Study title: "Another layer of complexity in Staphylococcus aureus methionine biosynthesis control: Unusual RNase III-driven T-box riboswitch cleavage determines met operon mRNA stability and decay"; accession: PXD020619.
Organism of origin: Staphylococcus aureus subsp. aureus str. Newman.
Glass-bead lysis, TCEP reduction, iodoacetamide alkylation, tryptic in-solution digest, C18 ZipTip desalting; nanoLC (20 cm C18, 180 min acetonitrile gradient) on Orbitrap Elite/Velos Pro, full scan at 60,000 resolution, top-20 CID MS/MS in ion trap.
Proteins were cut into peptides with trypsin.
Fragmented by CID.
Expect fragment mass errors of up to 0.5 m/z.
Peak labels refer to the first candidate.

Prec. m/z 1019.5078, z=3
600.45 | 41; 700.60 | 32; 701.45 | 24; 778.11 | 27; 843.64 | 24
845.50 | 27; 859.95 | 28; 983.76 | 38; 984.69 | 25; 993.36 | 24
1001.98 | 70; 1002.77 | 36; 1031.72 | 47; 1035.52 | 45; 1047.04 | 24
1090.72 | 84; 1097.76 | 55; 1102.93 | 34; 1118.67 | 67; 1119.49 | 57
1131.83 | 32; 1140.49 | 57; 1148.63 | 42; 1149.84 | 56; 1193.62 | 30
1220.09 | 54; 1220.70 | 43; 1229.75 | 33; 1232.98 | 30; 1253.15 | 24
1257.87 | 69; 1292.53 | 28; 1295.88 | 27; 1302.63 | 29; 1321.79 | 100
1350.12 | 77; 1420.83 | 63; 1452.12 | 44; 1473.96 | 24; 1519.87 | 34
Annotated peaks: y21^2+ 1090.72 | b26^2+ 1350.12 | b24^2+ 1257.87 | y11 1118.67 | y11 isotope 1119.49 | y22^2+ 1140.49 | b20-H2O^2+ 1097.76 | y10 1031.72 | b28^2+ 1452.12 | y6 600.45 | y19^2+ 983.76 | b22^2+ 1193.62 | y13 1302.63 | y9 845.50 | y15 1473.96
Peptide call: STFNNTIVTITDEFGNALSWSSAGALGFK[+8.0142]
Confidence: good
Runners-up: none close
Modifications: a heavy SILAC label on K29
Chemical formula: C131[13C]6H206N32[15N]2O45
Theoretical neutral mass: 3055.5018 Da
Precursor mass error: -0.1 ppm
Matched intensity: 44%
Protein: Small ribosomal subunit protein uS11 (rpsK, A6QJ67)
Organism: Staphylococcus aureus
Neutral mass: 3055.502 Da
Residues whose order the peaks leave open: S1-I7, T9-I10, T11-F14, G15-N16, A17-L18, A25-L26, G27-F28